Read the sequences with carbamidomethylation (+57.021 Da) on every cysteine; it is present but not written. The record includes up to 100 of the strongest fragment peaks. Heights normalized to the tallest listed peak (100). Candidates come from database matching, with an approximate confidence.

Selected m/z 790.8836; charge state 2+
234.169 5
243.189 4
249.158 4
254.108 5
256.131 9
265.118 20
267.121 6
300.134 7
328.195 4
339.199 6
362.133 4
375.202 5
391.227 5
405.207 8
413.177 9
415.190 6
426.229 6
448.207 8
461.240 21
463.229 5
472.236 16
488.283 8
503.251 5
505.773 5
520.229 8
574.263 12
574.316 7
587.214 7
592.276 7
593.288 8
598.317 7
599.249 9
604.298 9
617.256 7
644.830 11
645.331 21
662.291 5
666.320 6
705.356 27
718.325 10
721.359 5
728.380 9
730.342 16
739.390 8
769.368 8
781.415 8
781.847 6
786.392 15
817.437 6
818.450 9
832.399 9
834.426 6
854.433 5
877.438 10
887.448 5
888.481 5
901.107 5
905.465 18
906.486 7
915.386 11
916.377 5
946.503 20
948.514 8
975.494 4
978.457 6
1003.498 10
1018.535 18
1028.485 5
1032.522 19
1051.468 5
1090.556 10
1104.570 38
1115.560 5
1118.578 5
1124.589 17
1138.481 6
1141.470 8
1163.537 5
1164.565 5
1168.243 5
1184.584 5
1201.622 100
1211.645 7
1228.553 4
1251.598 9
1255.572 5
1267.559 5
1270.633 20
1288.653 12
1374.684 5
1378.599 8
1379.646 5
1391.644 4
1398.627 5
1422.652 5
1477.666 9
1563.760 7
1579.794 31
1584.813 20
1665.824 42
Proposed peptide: EYSPSALQLENMAK
Conf.: 99%
PTMs: none
Formula: C68H109N17O24S
Matched intensity: 31%
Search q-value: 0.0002
Source protein: FYVE and coiled-coil domain-containing protein 1 (Fyco1, Q8VDC1)
Protein positions: 327-340
Precursor neutral mass: 1579.753 Da
Order not fixed by the main ion series: E1-Y2, S5-A6, L7-Q8, N11-K14
Interpreted peaks: 463.23: y4 | 592.28: y5 | 705.36: y6 | 946.50: y8 | 1104.57: y10 | 1201.62: y11 | 1288.65: y12 | 644.83: y12^2 | 574.26: y5-18 | 1184.58: y11-17 | 1270.63: y12-18 | 362.13: b3-18 | 617.26: b6-18 | 730.34: b7-18 | 265.12: a2 | 256.13: internal PSA

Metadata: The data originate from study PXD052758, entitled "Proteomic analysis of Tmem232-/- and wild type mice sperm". Sample organism: Mus musculus. Conditions of this sample: material: sperm from caudal epididymis; time: 8 weeks old; multiplexed genotypes: Tmem232 knockout and wild type. The digest was prepared with trypsin. Acquired on timsTOF Pro. The software merged each recognised isotope cluster into one peak at charge 1.